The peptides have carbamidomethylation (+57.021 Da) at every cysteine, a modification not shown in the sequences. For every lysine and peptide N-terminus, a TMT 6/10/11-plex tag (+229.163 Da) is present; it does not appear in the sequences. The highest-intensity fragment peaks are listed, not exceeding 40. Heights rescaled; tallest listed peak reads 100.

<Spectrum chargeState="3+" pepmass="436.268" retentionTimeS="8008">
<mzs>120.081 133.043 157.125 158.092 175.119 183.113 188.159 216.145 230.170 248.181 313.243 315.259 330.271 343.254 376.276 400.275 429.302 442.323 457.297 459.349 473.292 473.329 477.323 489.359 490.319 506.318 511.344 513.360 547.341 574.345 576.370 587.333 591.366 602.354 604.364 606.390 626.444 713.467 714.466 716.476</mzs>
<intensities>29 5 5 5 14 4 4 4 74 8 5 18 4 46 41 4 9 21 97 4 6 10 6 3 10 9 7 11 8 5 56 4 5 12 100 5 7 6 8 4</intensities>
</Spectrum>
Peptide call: INFVGGNK
Probability correct: 0.99
Calculated monoisotopic mass: 1305.7811 Da
Intensity explained: 72%
Backbone bonds with an ion: 6 of 7
Protein: Zinc finger RNA-binding protein (ZFR, Q96KR1)
Protein positions: 502-509
Species: Homo sapiens
Measured neutral mass: 1305.782 Da
Order not fixed by the main ion series: V4-G5
Ions assigned: [(120.081, "imm(F)"), (230.170, "whole tag"), (315.259, "a1"), (343.254, "b1"), (376.276, "y1"), (429.302, "a2"), (457.297, "b2"), (473.292, "y2-NH3"), (490.319, "y2"), (547.341, "y3"), (576.370, "a3"), (604.364, "b3")]

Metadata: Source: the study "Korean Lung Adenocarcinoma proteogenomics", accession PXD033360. The sample under study is from Homo sapiens. Conditions of this sample: material: lung tissue; clinical group: never-smoker lung adenocarcinoma without EGFR or ALK alteration; extract: tryptic peptides, high-pH reversed-phase fraction, global proteome; fraction: 1. The digest was prepared with trypsin. MS/MS on Q Exactive, fragmentation by HCD.